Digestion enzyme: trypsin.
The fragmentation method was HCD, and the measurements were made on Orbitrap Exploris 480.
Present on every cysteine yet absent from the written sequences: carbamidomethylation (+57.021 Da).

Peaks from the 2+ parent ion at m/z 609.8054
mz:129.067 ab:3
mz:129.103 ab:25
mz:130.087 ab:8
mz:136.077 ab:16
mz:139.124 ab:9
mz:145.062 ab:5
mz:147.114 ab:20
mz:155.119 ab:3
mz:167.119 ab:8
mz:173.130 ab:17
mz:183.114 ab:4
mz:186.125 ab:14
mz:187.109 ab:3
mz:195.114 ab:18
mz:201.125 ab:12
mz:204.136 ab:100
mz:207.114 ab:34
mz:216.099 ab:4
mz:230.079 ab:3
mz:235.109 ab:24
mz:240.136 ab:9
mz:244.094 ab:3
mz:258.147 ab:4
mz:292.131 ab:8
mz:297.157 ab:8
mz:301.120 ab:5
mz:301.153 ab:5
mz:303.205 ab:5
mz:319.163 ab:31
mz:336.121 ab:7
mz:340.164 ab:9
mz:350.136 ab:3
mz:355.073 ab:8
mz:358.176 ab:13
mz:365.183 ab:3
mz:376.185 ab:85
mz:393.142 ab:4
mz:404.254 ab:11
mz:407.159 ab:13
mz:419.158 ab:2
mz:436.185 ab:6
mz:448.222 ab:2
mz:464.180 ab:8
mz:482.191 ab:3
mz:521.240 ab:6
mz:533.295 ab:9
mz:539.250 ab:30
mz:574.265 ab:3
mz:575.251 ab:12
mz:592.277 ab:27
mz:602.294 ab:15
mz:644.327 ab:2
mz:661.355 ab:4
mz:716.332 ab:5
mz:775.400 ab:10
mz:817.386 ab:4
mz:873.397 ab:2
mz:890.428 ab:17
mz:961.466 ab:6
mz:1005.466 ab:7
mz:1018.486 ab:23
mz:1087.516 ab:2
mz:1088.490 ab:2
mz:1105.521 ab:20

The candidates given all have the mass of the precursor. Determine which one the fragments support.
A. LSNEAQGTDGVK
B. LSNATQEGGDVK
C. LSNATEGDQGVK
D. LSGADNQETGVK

D = LSGADNQETGVK. Number of matched b and y ions: 6 for A, 4 for B, 5 for C and 12 for D.

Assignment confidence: almost certain
Ions assigned: 129.103: y1-H2O; 130.087: y1-NH3; 147.114: y1; 173.130: a2; 183.114: b2-H2O; 201.125: b2; 216.099: int SGA; 240.136: b3-H2O; 244.094: int GAD; 258.147: b3; 303.205: y3; 404.254: y4; 533.295: y5; 644.327: y6-NH3; 661.355: y6; 775.400: y7; 873.397: y8-NH3; 890.428: y8; 961.466: y9; 1018.486: y10; 1087.516: y11-H2O; 1088.490: y11-NH3; 1105.521: y11